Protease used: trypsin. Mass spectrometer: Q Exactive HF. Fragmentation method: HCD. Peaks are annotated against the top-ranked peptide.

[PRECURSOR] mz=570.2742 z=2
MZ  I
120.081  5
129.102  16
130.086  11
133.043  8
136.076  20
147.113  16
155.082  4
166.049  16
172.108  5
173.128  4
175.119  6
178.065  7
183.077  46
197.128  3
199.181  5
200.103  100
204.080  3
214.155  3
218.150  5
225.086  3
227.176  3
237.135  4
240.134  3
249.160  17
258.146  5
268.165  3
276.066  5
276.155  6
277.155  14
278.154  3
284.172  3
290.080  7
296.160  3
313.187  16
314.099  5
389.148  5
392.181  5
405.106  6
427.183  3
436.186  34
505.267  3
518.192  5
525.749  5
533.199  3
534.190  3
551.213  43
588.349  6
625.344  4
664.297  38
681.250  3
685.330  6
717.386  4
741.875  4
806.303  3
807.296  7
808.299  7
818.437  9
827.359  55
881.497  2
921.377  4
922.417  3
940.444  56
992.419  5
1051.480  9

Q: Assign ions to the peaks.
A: y1 +K 147.113; y2 +E 276.155; y3 +C[Carbamidomethyl] 436.186; y4 +D 551.213; y5 +I 664.297; y6 +Y 827.359; y7 +L 940.444; b2 +AQ 200.103; b3 +L 313.187; y1-H2O 129.102; y1-NH3 130.086; y2-H2O 258.146; y4-H2O 533.199; y4-NH3 534.190; y8-NH3 1051.480; y8-H2O++ 525.749; b2-NH3 183.077; b3-NH3 296.160; a2 172.108; int. LY-CO 249.160; int. DC[Carbamidomethyl] 276.066; int. LY 277.155; int. C[Carbamidomethyl]E 290.080; int. IDC[Carbamidomethyl] 389.148; int. YID 392.181; int. DC[Carbamidomethyl]E 405.106; int. LYID 505.267; int. IDC[Carbamidomethyl]E 518.192; imm(C(cam)) 133.043; imm(Y) 136.076

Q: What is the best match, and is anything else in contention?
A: AQLYIDC[Carbamidomethyl]EK [99%]

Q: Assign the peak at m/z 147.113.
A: m/z 147.113 corresponds to y1, i.e. the last residue (K), charge 1+.

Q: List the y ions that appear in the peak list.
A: y1, y2, y3, y4, y5, y6 and y7.

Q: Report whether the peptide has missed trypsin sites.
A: It has none.